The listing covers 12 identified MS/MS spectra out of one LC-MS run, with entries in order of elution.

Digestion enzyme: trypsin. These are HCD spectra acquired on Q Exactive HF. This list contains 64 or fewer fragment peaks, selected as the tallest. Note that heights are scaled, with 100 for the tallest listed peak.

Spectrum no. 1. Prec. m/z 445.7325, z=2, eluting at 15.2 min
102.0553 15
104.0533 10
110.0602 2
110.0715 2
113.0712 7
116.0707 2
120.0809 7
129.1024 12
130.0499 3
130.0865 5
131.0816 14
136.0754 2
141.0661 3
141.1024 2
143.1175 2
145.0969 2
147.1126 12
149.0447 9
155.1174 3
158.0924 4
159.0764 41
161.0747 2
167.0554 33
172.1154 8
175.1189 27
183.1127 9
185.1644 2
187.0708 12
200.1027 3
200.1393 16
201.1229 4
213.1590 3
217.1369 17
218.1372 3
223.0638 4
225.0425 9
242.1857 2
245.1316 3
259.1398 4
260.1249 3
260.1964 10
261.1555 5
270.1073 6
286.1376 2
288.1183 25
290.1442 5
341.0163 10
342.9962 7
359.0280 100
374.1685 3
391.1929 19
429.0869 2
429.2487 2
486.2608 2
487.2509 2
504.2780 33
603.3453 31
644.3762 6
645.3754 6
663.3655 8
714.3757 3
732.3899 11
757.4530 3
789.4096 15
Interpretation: TGEVLTDR (prob. 0.99)
Modifications: none
Calculated monoisotopic mass: 889.4505 Da
Annotation: 102.0553 (imm. E) | 131.0816 (a2) | 141.0661 (b2-H2O) | 158.0924 (y1-NH3) | 159.0764 (b2) | 175.1189 (y1) | 260.1249 (a3) | 270.1073 (b3-H2O) | 286.1376 (GEV internal) | 288.1183 (b3) | 290.1442 (y2) | 374.1685 (y3-NH3) | 391.1929 (y3) | 487.2509 (y4-NH3) | 504.2780 (y4) | 603.3453 (y5) | 714.3757 (y6-H2O) | 732.3899 (y6) | 789.4096 (y7)

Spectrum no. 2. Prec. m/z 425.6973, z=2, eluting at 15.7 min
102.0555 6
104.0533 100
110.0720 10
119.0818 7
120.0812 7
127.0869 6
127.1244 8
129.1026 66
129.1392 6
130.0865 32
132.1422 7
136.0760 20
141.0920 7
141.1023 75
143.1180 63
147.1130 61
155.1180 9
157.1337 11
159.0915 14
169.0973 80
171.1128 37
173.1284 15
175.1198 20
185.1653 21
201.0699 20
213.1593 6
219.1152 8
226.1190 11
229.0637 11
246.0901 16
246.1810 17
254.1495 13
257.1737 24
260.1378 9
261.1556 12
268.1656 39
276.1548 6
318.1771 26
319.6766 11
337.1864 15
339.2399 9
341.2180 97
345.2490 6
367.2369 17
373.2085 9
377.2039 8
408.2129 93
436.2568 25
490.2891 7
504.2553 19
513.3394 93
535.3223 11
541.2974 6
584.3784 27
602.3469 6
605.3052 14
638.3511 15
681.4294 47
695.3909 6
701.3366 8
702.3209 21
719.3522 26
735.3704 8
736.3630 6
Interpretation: MNTWGNK (prob. 0.99)
Modifications: none
Calculated monoisotopic mass: 849.3803 Da
Annotation: 104.0533 (imm. M) | 129.1026 (y1-H2O) | 130.0865 (y1-NH3) | 147.1130 (y1) | 159.0915 (imm. W) | 229.0637 (b2-NH3) | 246.0901 (b2) | 261.1556 (y2) | 318.1771 (y3) | 504.2553 (y4) | 605.3052 (y5) | 701.3366 (y6-H2O) | 702.3209 (y6-NH3) | 719.3522 (y6)

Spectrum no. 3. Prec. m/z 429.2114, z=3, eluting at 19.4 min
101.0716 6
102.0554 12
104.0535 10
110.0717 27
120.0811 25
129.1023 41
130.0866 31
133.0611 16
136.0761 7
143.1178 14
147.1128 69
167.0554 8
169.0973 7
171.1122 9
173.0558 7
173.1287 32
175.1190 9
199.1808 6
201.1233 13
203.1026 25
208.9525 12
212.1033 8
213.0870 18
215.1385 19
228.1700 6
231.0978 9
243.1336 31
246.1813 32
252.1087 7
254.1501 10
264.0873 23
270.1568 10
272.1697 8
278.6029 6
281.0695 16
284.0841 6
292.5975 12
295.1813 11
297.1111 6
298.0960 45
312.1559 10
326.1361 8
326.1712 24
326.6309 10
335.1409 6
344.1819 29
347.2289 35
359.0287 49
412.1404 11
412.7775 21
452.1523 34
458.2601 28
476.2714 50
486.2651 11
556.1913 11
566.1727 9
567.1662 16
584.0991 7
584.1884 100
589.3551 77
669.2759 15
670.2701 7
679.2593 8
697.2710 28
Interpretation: C[Carbamidomethyl]HNDGIIETVK (prob. 0.99)
Modifications: carbamidomethylation on C1
Calculated monoisotopic mass: 1284.6132 Da
Annotation: 102.0554 (imm. E) | 110.0717 (imm. H) | 129.1023 (y1-H2O) | 130.0866 (y1-NH3) | 143.1178 (GI-CO internal) | 147.1128 (y1) | 171.1122 (GI internal) | 173.0558 (DG internal) | 173.1287 (TV-CO internal) | 201.1233 (TV internal) | 203.1026 (ET-CO internal) | 213.0870 (ET-H2O internal) | 215.1385 (IE-CO internal) | 228.1700 (y2-H2O) | 231.0978 (ET internal) | 243.1336 (IE internal) | 246.1813 (y2) | 252.1087 (HN internal) | 264.0873 (b4(2+)) | 284.0841 (b5-NH3(2+)) | 292.5975 (b5(2+)) | 295.1813 (y5(2+)) | 298.0960 (b2) | 326.1712 (IET-H2O internal) | 344.1819 (IET internal) | 347.2289 (y3) | 412.1404 (b3) | 458.2601 (y4-H2O) | 476.2714 (y4) | 556.1913 (a5) | 566.1727 (b5-H2O) | 567.1662 (b5-NH3) | 584.1884 (b5) | 589.3551 (y5) | 669.2759 (a6) | 679.2593 (b6-H2O) | 697.2710 (b6)

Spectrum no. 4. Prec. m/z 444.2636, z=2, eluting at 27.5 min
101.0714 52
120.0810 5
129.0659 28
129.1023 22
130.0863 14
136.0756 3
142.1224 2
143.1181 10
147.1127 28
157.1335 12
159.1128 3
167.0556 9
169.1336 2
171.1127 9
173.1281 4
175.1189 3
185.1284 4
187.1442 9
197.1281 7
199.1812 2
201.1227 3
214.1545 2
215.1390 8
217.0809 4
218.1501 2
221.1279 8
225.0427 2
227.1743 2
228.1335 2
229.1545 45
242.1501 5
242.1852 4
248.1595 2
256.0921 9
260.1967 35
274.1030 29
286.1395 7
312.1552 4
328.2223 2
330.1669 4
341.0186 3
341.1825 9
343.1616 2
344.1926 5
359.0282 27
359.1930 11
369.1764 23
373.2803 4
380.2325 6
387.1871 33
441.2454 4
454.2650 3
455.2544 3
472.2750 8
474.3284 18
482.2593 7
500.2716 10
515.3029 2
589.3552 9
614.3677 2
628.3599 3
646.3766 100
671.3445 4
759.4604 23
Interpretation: GAIGDTIIK (prob. 0.99)
Modifications: none
Calculated monoisotopic mass: 886.5124 Da
Annotation: 101.0714 (a2) | 129.0659 (b2) | 129.1023 (y1-H2O) | 130.0863 (y1-NH3) | 143.1181 (IG-CO internal) | 147.1127 (y1) | 157.1335 (AI-CO internal) | 171.1127 (IG internal) | 185.1284 (AI internal) | 187.1442 (TI-CO internal) | 197.1281 (TI-H2O internal) | 199.1812 (II-CO internal) | 214.1545 (a3) | 215.1390 (TI internal) | 217.0809 (DT internal) | 227.1743 (II internal) | 229.1545 (y4-NH3(2+)) | 242.1501 (b3) | 242.1852 (y2-H2O) | 256.0921 (GDT-H2O internal) | 260.1967 (y2) | 274.1030 (GDT internal) | 286.1395 (IGD internal) | 312.1552 (DTI-H2O internal) | 328.2223 (TII internal) | 330.1669 (DTI internal) | 373.2803 (y3) | 380.2325 (y7(2+)) | 387.1871 (IGDT internal) | 474.3284 (y4) | 589.3552 (y5) | 628.3599 (y6-H2O) | 646.3766 (y6) | 759.4604 (y7)

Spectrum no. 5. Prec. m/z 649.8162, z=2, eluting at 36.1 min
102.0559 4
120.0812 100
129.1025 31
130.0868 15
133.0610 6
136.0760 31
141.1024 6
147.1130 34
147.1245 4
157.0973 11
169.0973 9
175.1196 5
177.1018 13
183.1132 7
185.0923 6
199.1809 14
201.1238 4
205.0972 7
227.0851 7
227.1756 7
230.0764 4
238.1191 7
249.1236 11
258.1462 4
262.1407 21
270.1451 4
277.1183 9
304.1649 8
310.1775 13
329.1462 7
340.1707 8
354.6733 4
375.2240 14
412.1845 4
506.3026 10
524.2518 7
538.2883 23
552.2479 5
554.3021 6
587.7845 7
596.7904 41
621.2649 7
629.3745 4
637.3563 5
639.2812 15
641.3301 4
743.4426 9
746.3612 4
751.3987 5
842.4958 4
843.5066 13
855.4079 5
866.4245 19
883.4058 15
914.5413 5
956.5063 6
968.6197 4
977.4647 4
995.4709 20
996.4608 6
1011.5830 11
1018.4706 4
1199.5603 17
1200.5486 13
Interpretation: VGFEDNVYIDK (prob. 0.99)
Modifications: none
Calculated monoisotopic mass: 1297.6190 Da
Annotation: 102.0559 (imm. E) | 120.0812 (imm. F) | 129.1025 (a2) | 130.0868 (y1-NH3) | 136.0760 (imm. Y) | 147.1130 (y1) | 157.0973 (b2) | 177.1018 (GF-CO internal) | 205.0972 (GF internal) | 230.0764 (DN internal) | 249.1236 (FE-CO internal) | 262.1407 (y2) | 277.1183 (FE internal) | 304.1649 (b3) | 310.1775 (y5-H2O(2+)) | 329.1462 (DNV internal) | 375.2240 (y3) | 538.2883 (y4) | 637.3563 (y5) | 751.3987 (y6) | 866.4245 (y7) | 977.4647 (y8-H2O) | 995.4709 (y8) | 1199.5603 (y10)

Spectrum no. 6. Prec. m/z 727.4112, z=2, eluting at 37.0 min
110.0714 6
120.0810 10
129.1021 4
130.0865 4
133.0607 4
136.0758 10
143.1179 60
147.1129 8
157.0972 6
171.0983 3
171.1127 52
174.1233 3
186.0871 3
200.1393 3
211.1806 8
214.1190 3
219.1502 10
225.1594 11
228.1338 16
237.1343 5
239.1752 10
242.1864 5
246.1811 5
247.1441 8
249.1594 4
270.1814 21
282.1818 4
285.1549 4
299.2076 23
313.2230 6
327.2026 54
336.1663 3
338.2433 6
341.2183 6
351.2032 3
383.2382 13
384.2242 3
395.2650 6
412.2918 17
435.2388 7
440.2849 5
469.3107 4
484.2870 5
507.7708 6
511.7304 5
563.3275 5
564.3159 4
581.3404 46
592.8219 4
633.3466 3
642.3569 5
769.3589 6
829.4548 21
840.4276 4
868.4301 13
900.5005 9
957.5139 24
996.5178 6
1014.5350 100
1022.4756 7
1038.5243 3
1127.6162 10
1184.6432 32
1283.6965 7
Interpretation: GIVGIGGATFPTHVK (prob. 0.99)
Modifications: none
Calculated monoisotopic mass: 1452.8089 Da
Annotation: 110.0714 (imm. H) | 120.0810 (imm. F) | 129.1021 (y1-H2O) | 130.0865 (y1-NH3) | 143.1179 (a2) | 147.1129 (y1) | 157.0972 (VG internal) | 171.1127 (b2) | 186.0871 (GGA internal) | 228.1338 (GIG internal) | 237.1343 (HV internal) | 242.1864 (a3) | 246.1811 (y2) | 270.1814 (b3) | 285.1549 (GIGG internal) | 299.2076 (a4) | 327.2026 (b4) | 336.1663 (PTH internal) | 383.2382 (y3) | 412.2918 (a5) | 440.2849 (b5) | 484.2870 (y4) | 507.7708 (y10(2+)) | 563.3275 (y5-H2O) | 564.3159 (y11(2+)) | 581.3404 (y5) | 592.8219 (y12(2+)) | 633.3466 (y13-H2O(2+)) | 642.3569 (y13(2+)) | 829.4548 (y7) | 900.5005 (y8) | 957.5139 (y9) | 996.5178 (y10-H2O) | 1014.5350 (y10) | 1127.6162 (y11) | 1184.6432 (y12) | 1283.6965 (y13)

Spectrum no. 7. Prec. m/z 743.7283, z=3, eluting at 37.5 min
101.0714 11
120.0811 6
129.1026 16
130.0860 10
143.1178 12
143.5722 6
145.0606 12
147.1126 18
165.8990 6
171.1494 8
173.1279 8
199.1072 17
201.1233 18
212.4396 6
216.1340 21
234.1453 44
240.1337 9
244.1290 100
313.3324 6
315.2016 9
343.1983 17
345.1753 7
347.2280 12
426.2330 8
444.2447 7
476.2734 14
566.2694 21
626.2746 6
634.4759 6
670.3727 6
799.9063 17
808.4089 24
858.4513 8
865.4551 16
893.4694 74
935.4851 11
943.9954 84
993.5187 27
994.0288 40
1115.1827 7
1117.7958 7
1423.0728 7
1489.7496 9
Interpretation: SGVVTGIQSSGLREPLGDEISK (prob. 0.90)
Modifications: none
Calculated monoisotopic mass: 2228.1648 Da
Annotation: 101.0714 (imm. Q) | 129.1026 (y1-H2O) | 130.0860 (y1-NH3) | 145.0606 (b2) | 147.1126 (y1) | 173.1279 (VT-CO internal) | 201.1233 (VT internal) | 216.1340 (a3) | 234.1453 (y2) | 244.1290 (b3) | 315.2016 (a4) | 343.1983 (b4) | 345.1753 (SSGL internal) | 347.2280 (y3) | 426.2330 (b5-H2O) | 444.2447 (b5) | 476.2734 (y4) | 799.9063 (y15-NH3(2+)) | 808.4089 (y15(2+)) | 858.4513 (y8) | 893.4694 (y17(2+)) | 935.4851 (y18-NH3(2+)) | 943.9954 (y18(2+)) | 993.5187 (y19(2+)) | 994.0288 (y19(2+) iso1)

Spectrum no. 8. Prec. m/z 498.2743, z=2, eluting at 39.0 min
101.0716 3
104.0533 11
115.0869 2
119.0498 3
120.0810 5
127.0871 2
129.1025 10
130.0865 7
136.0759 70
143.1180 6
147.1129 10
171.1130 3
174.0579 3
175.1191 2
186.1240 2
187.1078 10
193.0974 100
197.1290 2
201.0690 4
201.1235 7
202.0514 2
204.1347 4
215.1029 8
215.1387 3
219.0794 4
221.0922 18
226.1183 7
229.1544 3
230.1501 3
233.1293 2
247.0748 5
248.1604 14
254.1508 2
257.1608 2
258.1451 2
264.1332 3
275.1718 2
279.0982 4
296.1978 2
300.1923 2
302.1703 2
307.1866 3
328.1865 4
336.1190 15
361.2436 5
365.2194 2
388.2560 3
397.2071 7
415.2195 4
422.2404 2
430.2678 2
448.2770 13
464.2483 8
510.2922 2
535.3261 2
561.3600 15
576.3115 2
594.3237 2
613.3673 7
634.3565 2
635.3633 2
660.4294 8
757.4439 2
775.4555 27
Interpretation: GYDVLSLTK (prob. 0.99)
Modifications: none
Calculated monoisotopic mass: 994.5335 Da
Annotation: 129.1025 (y1-H2O) | 130.0865 (y1-NH3) | 136.0759 (imm. Y) | 147.1129 (y1) | 187.1078 (DV-CO internal) | 193.0974 (a2) | 197.1290 (LT-H2O internal) | 201.1235 (LS internal) | 215.1029 (DV internal) | 215.1387 (LT internal) | 221.0922 (b2) | 230.1501 (y2-H2O) | 248.1604 (y2) | 279.0982 (YD internal) | 300.1923 (VLS internal) | 302.1703 (SLT internal) | 328.1865 (DVL internal) | 336.1190 (b3) | 361.2436 (y3) | 415.2195 (DVLS internal) | 430.2678 (y4-H2O) | 448.2770 (y4) | 561.3600 (y5) | 660.4294 (y6) | 757.4439 (y7-H2O) | 775.4555 (y7)

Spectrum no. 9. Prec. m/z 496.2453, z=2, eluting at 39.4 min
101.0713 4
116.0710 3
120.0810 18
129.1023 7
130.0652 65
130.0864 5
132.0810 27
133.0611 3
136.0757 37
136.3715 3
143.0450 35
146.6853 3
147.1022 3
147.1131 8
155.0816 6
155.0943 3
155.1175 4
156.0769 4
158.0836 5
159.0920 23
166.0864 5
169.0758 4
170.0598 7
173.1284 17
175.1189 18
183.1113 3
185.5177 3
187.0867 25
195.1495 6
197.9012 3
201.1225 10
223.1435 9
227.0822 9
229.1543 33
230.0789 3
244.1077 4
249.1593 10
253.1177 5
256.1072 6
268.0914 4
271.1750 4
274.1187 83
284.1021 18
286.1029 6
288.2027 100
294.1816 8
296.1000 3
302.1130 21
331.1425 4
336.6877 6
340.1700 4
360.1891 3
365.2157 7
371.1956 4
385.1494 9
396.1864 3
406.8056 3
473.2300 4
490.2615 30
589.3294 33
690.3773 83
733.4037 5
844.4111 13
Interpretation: DWTVSDLR (prob. 0.98)
Modifications: none
Calculated monoisotopic mass: 990.4771 Da
Annotation: 159.0920 (imm. W) | 173.1284 (TV-CO internal) | 175.1189 (y1) | 183.1113 (TV-H2O internal) | 201.1225 (TV internal) | 271.1750 (y2-NH3) | 274.1187 (a2) | 284.1021 (b2-H2O) | 288.2027 (y2) | 302.1130 (b2) | 336.6877 (y6-H2O(2+)) | 385.1494 (b3-H2O) | 473.2300 (y4-NH3) | 490.2615 (y4) | 589.3294 (y5) | 690.3773 (y6)

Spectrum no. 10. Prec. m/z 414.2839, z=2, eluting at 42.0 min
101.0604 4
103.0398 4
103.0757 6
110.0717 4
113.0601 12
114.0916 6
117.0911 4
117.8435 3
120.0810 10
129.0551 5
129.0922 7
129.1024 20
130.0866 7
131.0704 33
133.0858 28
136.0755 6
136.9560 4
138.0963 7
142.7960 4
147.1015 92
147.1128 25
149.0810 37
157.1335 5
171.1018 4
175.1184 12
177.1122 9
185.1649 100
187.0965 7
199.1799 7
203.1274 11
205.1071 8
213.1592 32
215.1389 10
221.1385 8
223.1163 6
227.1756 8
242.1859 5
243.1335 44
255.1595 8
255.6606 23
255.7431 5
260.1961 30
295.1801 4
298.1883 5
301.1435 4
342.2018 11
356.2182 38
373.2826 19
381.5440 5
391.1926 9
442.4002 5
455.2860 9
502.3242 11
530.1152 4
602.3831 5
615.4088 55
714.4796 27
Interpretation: IVIEILK (prob. 0.98)
Modifications: none
Calculated monoisotopic mass: 826.5528 Da
Annotation: 129.1024 (y1-H2O) | 130.0866 (y1-NH3) | 147.1128 (y1) | 185.1649 (a2) | 213.1592 (b2) | 242.1859 (y2-H2O) | 260.1961 (y2) | 342.2018 (VIE internal) | 356.2182 (IEI internal) | 373.2826 (y3) | 455.2860 (b4) | 502.3242 (y4) | 615.4088 (y5) | 714.4796 (y6)

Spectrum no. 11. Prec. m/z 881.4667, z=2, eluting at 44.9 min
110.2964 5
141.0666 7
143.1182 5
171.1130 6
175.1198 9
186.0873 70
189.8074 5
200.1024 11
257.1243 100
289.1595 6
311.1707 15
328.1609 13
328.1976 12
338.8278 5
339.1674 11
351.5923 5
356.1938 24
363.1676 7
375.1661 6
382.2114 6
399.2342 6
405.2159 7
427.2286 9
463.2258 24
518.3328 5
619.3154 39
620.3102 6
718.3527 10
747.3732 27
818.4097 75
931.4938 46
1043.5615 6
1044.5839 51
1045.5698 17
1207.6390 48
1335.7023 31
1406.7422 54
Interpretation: ANAVAQYLIAQGVSSNR (prob. 0.99)
Modifications: none
Calculated monoisotopic mass: 1760.9169 Da
Annotation: 143.1182 (AV-CO internal) | 171.1130 (AV internal) | 175.1198 (y1) | 186.0873 (b2) | 200.1024 (AQ internal) | 257.1243 (b3) | 289.1595 (y2) | 328.1976 (a4) | 339.1674 (b4-NH3) | 356.1938 (b4) | 363.1676 (AQY internal) | 399.2342 (a5) | 405.2159 (QYL internal) | 427.2286 (b5) | 463.2258 (y4) | 619.3154 (y6) | 718.3527 (b7) | 747.3732 (y7) | 818.4097 (y8) | 931.4938 (y9) | 1044.5839 (y10) | 1207.6390 (y11) | 1335.7023 (y12) | 1406.7422 (y13)

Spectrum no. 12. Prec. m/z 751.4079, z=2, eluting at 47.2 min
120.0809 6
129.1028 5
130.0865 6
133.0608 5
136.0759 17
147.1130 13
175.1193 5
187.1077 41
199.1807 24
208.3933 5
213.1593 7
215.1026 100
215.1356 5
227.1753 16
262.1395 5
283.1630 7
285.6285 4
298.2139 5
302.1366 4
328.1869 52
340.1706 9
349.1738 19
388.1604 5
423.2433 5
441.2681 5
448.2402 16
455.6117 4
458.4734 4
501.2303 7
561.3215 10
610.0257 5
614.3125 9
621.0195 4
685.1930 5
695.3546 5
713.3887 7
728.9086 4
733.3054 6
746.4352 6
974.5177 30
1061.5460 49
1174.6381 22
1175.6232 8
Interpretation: DVLLSGGDALLVSDK (prob. 0.99)
Modifications: none
Calculated monoisotopic mass: 1500.8035 Da
Annotation: 129.1028 (y1-H2O) | 130.0865 (y1-NH3) | 147.1130 (y1) | 187.1077 (a2) | 199.1807 (LL-CO internal) | 213.1593 (VL internal) | 215.1026 (b2) | 227.1753 (LL internal) | 262.1395 (y2) | 298.2139 (ALL internal) | 302.1366 (VSD internal) | 328.1869 (b3) | 349.1738 (y3) | 441.2681 (b4) | 448.2402 (y4) | 561.3215 (y5) | 974.5177 (y10) | 1061.5460 (y11) | 1174.6381 (y12)